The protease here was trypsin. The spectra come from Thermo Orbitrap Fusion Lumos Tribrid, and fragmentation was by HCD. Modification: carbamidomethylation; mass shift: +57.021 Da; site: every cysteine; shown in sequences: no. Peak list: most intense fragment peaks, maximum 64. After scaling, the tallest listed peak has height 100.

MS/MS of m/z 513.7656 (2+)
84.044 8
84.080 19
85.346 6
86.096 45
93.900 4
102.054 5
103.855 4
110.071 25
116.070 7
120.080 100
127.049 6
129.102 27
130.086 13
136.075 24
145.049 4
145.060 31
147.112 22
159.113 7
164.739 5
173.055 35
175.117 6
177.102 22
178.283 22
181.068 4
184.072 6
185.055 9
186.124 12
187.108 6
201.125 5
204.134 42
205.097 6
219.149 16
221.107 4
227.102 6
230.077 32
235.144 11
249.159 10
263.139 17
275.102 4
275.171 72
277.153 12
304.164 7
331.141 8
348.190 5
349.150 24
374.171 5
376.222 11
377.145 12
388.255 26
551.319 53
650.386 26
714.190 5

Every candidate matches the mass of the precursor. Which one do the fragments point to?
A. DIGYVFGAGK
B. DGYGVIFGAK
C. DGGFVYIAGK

C

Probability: 99%
Ions assigned: y1 = 147.112, y2 = 204.134, y3 = 275.171, y4 = 388.255, y5 = 551.319, y6 = 650.386, b2 = 173.055, b3 = 230.077, b4 = 377.145, y1-H2O = 129.102, y1-NH3 = 130.086, y2-H2O = 186.124, y2-NH3 = 187.108, a2 = 145.060, a4 = 349.150, int. GF-CO = 177.102, int. GF = 205.097, int. VY-CO = 235.144, int. YI-CO = 249.159, int. VY = 263.139, int. YI = 277.153, int. GFV = 304.164, int. YIA = 348.190, int. VYI = 376.222, imm. K-NH3 = 84.080, imm. L/I = 86.096, imm. F = 120.080, imm. Y = 136.075